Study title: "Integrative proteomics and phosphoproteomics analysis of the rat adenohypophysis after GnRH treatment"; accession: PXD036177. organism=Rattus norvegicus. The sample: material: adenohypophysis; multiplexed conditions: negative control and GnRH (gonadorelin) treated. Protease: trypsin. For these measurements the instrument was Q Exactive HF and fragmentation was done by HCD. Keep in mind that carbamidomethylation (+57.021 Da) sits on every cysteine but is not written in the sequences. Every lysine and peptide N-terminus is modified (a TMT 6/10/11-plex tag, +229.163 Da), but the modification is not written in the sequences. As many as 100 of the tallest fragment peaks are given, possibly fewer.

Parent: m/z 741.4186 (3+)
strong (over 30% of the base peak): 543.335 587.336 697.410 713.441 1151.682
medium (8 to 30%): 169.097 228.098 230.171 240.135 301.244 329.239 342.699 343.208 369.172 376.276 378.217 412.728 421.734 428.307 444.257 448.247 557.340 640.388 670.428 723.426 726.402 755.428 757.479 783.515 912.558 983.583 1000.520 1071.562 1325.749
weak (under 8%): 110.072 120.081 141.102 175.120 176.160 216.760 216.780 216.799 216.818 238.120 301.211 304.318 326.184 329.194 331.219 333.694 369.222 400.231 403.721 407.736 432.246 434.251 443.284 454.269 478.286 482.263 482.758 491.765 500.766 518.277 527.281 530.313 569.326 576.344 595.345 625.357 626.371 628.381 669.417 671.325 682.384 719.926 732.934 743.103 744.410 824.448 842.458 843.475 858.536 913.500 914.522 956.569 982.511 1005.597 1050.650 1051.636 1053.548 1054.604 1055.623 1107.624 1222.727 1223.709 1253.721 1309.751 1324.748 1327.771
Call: AAASGPASASAPAAEILLTPAR (confident, 99%)
Modifications: only the fixed ones
Elemental formula: C94[13C]4H165N26[15N]O31
Explained intensity: 36%
Protein match: Integral membrane protein 2C (Itm2c, Q5PQL7)
Taxon: Rattus norvegicus
Residues whose order the peaks leave open: P6-A7, P12-A13, P20-A21
Explained peaks: 175.120 (y1+), 230.171 (tag ion), 240.135 (internal APA), 301.211 (b1+), 326.184 (y3-NH3+), 343.208 (y3+), 443.284 (b3+), 444.257 (y4+), 482.263 (internal PAAEI), 530.313 (b4+), 557.340 (y5+), 569.326 (b5-H2O+), 576.344 (y11++), 587.336 (b5+), 595.345 (internal PAAEIL), 670.428 (y6+), 682.384 (y14-NH3++), 755.428 (b7+), 783.515 (y7+), 824.448 (b8-H2O+), 842.458 (b8+), 912.558 (y8+), 913.500 (b9+), 982.511 (b10-H2O+), 983.583 (y9+), 1000.520 (b10+), 1053.548 (b11-H2O+), 1071.562 (b11+), 1151.682 (y11+), 1222.727 (y12+), 1309.751 (y13+)